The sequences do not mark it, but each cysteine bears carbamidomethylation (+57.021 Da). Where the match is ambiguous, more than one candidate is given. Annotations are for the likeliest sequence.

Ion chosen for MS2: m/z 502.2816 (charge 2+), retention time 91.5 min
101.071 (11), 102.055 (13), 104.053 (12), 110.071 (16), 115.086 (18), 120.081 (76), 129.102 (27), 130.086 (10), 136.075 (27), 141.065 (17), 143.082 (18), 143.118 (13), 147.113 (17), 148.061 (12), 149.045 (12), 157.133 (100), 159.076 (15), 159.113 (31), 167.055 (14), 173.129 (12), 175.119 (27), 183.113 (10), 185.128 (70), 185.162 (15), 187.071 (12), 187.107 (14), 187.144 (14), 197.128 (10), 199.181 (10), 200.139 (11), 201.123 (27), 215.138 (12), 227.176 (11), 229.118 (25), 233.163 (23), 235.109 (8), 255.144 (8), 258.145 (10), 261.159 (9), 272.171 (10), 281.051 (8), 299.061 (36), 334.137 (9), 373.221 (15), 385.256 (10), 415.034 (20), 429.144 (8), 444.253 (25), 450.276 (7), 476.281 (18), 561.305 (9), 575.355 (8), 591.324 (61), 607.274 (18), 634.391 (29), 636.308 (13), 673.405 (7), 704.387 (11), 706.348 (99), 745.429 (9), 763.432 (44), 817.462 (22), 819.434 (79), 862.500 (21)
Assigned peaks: 175.119: y1; 272.171: y2; 373.221: y3; 444.253: y4; 591.324: y5; 706.348: y6; 819.434: y7; 185.128: b2; 255.144: y2-NH3; 157.133: a2; 199.181: internal LL-CO; 201.123: internal LD-CO; 227.176: internal LL; 229.118: internal LD; 334.137: internal DFA; 120.081: immonium F
First choice: ALLDFATPR
Probability correct: 50%
Also possible: ALIDFATPR 50%
Leucine and isoleucine cannot be told apart here.
Measured neutral mass: 1002.549 Da

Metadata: Enzyme used for proteolysis: trypsin. Measured on Orbitrap Exploris 480 (HCD).